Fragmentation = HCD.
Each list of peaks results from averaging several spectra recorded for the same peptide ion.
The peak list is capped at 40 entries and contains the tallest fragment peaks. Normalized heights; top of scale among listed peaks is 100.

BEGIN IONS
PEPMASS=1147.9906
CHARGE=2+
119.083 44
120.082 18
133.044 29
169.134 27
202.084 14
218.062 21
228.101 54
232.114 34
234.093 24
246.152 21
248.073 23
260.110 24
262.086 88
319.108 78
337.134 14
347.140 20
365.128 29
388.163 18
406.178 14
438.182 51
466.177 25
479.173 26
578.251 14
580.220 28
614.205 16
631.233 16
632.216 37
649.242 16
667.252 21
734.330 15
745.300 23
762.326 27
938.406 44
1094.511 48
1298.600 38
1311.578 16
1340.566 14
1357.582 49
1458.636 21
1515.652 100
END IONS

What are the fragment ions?
y9	938.406
y10	1094.511
y12	1298.600
y13	1458.636
y14	1515.652
b2	262.086
b3	319.108
b4	466.177
b5	580.220
b6	667.252
b12	1357.582
b6-H2O	649.242
b7-H2O	762.326
b12-NH3	1340.566
a2	234.093
a4	438.182
int NS	202.084
int C(cam)G	218.062
int C(cam)V-CO	232.114
int SC(cam)	248.073
int C(cam)V	260.110
int SC(cam)V	347.140
int C(cam)GF	365.128
int IGC(cam)G	388.163
int GFNS	406.178
int C(cam)GFN	479.173
F immonium	120.082
C(cam) immonium	133.044

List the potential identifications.
TC(cam)GFNSIGC(cam)GFRPGNFSC(cam)VSA (confidence 99%)

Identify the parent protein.
Keratin, type II cuticular Hb3 (KRT83, P78385), residues 2 to 22.

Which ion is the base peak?
The annotation at m/z 1515.652 is y14, which stands for the last 14 residues (GCGFRPGNFSCVSA), charge 1+.

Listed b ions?
b2, b3, b4, b5, b6 and b12.

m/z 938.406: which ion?
The annotation at m/z 938.406 is y9, which stands for the last 9 residues (PGNFSCVSA), charge 1+.